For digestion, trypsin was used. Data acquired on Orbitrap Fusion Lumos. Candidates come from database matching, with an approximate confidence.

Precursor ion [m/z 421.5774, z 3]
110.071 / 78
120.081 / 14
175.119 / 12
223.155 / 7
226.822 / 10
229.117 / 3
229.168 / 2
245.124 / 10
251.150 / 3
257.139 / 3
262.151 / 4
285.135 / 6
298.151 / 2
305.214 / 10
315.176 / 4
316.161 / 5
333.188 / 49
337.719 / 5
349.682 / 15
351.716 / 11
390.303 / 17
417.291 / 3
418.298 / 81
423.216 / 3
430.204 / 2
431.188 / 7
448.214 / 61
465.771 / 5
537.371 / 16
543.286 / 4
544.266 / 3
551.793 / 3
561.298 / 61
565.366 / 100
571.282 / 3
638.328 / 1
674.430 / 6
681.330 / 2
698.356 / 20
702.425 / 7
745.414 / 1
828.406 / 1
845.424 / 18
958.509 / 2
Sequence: [TMTpro]-LFHIDASR
Reliability: confident
Mods: a TMTpro tag on the N-terminus
Fragment matches: 565.366 b2 | 418.298 b1 | 110.071 immonium H | 448.214 y4 | 561.298 y5 | 333.188 y3 | 698.356 y6 | 845.424 y7 | 390.303 a1 | 537.371 a2 | 349.682 y6^2 | 120.081 immonium F | 175.119 y1 | 351.716 b3^2 | 245.124 y2-NH3 | 305.214 intact tag | 702.425 b3 | 223.155 internal HI-CO | 431.188 y4-NH3 | 285.135 internal FH | 674.430 a3 | 465.771 b5^2 | 316.161 y3-NH3 | 262.151 y2 | 543.286 y5-H2O | 315.176 y3-H2O | 251.150 internal HI | 229.117 internal ID | 544.266 y5-NH3 | 423.216 y7^2 | 257.139 internal FH-CO | 430.204 y4-H2O | 681.330 y6-NH3 | 828.406 y7-NH3